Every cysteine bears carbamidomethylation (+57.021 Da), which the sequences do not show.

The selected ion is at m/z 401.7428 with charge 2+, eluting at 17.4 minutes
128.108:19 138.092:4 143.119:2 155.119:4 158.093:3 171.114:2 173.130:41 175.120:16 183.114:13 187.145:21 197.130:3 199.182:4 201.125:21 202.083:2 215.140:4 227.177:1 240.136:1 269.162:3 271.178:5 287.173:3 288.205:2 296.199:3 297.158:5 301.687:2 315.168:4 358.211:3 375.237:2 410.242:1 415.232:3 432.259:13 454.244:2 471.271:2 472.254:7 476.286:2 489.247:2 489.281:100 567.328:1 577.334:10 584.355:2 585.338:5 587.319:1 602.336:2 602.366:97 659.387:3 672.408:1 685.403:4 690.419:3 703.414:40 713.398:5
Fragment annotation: 143.119 internal LG-28; 158.093 y1-17; 171.114 internal LG; 173.130 a2; 175.120 y1; 183.114 b2-18; 187.145 internal TL-28; 197.130 internal TL-18; 201.125 b2; 202.083 internal GGS; 215.140 internal TL; 271.178 y2-17; 288.205 y2; 296.199 b3-18; 301.687 y6(2+); 315.168 internal LGGS; 358.211 y3-17; 375.237 y3; 410.242 b5-18; 415.232 y4-17; 432.259 y4; 471.271 y5-18; 472.254 y5-17; 489.281 y5; 584.355 y6-18; 585.338 y6-17; 602.366 y6; 685.403 y7-18; 703.414 y7
Possible sequences:
#1 VTLGGSIR - confident
Monoisotopic mass: 801.4709 Da; Error: +0.2 ppm; Matched intensity: 85%; Bonds covered: 7 of 7; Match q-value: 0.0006; Measured neutral mass: 801.471 Da

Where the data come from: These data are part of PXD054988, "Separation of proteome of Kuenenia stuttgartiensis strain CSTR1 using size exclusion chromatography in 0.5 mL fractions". Source species: Candidatus Kuenenia stuttgartensis. French press lysis, SEC (Superdex 200, 100 mM ammonium bicarbonate), GAPDH internal standard, DTT/IAA, trypsin digestion, C18 desalting, nano-LC-MS/MS on Orbitrap Fusion, 60 min gradient. Sample conditions: run type: fraction series; strain: CSTR1; material: cell extract; extract: size exclusion fraction F3 (0.5 mL); fraction: F3. Peptides were generated by digestion with trypsin. Peptides were fragmented with HCD and the spectra were recorded on Orbitrap Fusion.